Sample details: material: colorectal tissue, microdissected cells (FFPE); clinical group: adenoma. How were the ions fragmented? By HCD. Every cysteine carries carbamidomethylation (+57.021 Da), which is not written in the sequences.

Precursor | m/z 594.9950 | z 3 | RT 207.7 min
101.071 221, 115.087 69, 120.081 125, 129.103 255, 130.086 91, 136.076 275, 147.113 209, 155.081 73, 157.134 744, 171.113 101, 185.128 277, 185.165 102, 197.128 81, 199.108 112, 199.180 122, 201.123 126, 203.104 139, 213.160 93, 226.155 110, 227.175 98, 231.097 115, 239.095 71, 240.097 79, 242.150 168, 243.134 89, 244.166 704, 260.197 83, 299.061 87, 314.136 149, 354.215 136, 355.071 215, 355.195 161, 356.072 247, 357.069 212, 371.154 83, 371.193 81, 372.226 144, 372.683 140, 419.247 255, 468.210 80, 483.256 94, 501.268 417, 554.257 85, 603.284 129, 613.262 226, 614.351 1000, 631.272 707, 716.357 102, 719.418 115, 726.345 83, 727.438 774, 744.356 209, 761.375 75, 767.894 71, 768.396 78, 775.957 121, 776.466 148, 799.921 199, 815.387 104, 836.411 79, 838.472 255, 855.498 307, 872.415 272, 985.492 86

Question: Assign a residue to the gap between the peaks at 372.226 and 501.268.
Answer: It works out to 129.042, which fits glutamate (E) (residue mass 129.043).

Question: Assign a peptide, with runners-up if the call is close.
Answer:
1. ALPTDGPYLQILEQPK, 99%

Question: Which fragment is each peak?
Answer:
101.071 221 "imm Q", 115.087 69 "?", 120.081 125 "?", 129.103 255 "y1-18", 130.086 91 "y1-17", 136.076 275 "imm Y", 147.113 209 "y1", 155.081 73 "int GP", 157.134 744 "a2", 171.113 101 "int PT-28", 185.128 277 "b2", 185.165 102 "?", 197.128 81 "?", 199.108 112 "int PT", 199.180 122 "int IL-28", 201.123 126 "?", 203.104 139 "?", 213.160 93 "?", 226.155 110 "y2-18", 227.175 98 "int IL", 231.097 115 "?", 239.095 71 "?", 240.097 79 "?", 242.150 168 "int LQ", 243.134 89 "int LE", 244.166 704 "y2", 260.197 83 "?", 299.061 87 "?", 314.136 149 "int PTD", 354.215 136 "y3-18", 355.071 215 "?", 355.195 161 "y3-17", 356.072 247 "?", 357.069 212 "?", 371.154 83 "int PTDG", 371.193 81 "int LEQ", 372.226 144 "y3", 372.683 140 "?", 419.247 255 "y7-18(2+)", 468.210 80 "int PTDGP", 483.256 94 "y4-18", 501.268 417 "y4", 554.257 85 "?", 603.284 129 "?", 613.262 226 "?", 614.351 1000 "y5", 631.272 707 "int PTDGPY", 716.357 102 "?", 719.418 115 "?", 726.345 83 "?", 727.438 774 "y6", 744.356 209 "?", 761.375 75 "?", 767.894 71 "?", 768.396 78 "?", 775.957 121 "?", 776.466 148 "?", 799.921 199 "y14(2+)", 815.387 104 "b8", 836.411 79 "?", 838.472 255 "y7-17", 855.498 307 "y7", 872.415 272 "?", 985.492 86 "?"